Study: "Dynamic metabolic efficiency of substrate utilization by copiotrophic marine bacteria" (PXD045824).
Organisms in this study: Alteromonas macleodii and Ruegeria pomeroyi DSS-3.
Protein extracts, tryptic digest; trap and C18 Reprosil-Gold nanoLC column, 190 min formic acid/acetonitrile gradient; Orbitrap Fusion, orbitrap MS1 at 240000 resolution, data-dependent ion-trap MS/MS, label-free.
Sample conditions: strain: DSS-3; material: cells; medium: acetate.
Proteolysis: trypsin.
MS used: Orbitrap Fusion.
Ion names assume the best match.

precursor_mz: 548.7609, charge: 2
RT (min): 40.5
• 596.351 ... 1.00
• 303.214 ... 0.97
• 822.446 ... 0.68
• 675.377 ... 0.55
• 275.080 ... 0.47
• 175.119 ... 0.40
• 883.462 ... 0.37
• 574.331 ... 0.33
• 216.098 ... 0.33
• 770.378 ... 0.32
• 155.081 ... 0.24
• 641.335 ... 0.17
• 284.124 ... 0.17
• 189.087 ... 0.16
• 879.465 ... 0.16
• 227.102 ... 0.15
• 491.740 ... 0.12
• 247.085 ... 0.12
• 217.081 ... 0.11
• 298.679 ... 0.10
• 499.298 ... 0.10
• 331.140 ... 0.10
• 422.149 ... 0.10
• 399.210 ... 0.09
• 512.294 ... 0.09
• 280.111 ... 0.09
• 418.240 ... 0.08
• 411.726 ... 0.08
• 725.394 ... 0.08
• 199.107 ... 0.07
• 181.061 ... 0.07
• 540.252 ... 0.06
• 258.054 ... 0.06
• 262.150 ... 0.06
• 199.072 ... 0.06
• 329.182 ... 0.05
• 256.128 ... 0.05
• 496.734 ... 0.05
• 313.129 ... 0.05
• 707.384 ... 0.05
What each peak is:
175.119	y1
247.085	a2
258.054	b2-NH3
275.080	b2
303.214	y2
411.726	y7 2+
418.240	y3
422.149	b3
491.740	y8 2+
499.298	y4-H2O
540.252	p-NH3 2+
574.331	y5
675.377	y6
822.446	y7
Best match: NC(+57.02)FTGVDKR
Reliability: 99%
Mods: carbamidomethylation on C2 | Chemical formula: C45H73N15O15S | Calculated monoisotopic mass: 1095.5131 Da | Precursor mass error: -5.4 ppm | Explained intensity: 49% | Backbone bonds with an ion: 7 of 8 | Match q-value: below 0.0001 | Observed mass: 1095.507 Da | Stretches of unproven order: G5-V6